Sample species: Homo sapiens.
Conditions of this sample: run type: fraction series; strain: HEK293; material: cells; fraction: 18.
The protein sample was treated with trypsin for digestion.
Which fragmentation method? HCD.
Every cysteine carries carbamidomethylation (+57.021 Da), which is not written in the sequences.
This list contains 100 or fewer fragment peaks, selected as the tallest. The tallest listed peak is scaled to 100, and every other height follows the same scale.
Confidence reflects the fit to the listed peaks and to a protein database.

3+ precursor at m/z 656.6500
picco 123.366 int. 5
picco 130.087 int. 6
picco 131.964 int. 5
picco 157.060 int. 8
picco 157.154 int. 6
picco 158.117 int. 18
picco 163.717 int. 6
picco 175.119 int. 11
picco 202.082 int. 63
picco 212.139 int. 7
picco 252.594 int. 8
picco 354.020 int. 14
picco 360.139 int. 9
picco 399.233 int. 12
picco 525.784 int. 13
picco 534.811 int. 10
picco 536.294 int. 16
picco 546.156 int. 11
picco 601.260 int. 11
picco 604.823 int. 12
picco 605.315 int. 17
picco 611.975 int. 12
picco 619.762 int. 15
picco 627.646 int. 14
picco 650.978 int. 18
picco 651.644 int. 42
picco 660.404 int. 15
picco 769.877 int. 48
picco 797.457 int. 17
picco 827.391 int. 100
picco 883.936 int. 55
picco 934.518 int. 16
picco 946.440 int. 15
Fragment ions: 827.391 is y14²⁺, 202.082 is b2, 883.936 is y15²⁺, 769.877 is y13²⁺, 650.978 is parent-NH3³⁺, 797.457 is y7, 934.518 is y8, 536.294 is y9²⁺, 660.404 is y6, 604.823 is y10²⁺, 399.233 is y7²⁺, 175.119 is y1
Suggested sequence: SNIDSNEHHHHGITTIR, probability 99%
Formula: C81H126N30O28 | Precursor error: -3.9 ppm | Bond coverage: 9 of 16 | Protein's organism: Homo sapiens | Order not shown by the fragments: S1-N2, S5-E7, G12-I16